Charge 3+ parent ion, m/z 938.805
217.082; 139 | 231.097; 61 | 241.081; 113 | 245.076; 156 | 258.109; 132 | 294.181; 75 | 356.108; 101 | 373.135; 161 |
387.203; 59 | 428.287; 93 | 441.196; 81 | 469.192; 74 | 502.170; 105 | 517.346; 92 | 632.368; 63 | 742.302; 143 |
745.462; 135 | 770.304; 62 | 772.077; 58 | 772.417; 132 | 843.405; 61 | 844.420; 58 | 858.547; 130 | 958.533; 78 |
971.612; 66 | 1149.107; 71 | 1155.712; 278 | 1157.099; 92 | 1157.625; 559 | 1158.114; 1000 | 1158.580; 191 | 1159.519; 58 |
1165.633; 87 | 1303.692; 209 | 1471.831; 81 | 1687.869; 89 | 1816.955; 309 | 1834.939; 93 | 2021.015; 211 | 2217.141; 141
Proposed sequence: DEQEPPVWFTDNSNPSLILDTIKR 90%
Modifications: none; Chemical formula: C125H192N32O42; Calculated mass: 2813.3872 Da; Bond coverage: 9 of 23; Organism: Sordaria macrospora; Stretches of unproven order: D1-E2, P5-N14, P15-S16, T21-R24
What each peak is: y16-NH3 1816.955; y10 1155.712; b3 373.135; b2 245.076; a2 217.082; y6 745.462; y7 858.547; b4 502.170; b3-NH3 356.108; y4 517.346; y20^2 1157.099; internal-PPV 294.181; y8 971.612; y5 632.368

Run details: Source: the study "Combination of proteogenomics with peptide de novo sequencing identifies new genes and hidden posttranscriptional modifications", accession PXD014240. Sample from Sordaria macrospora. For digestion, trypsin was used.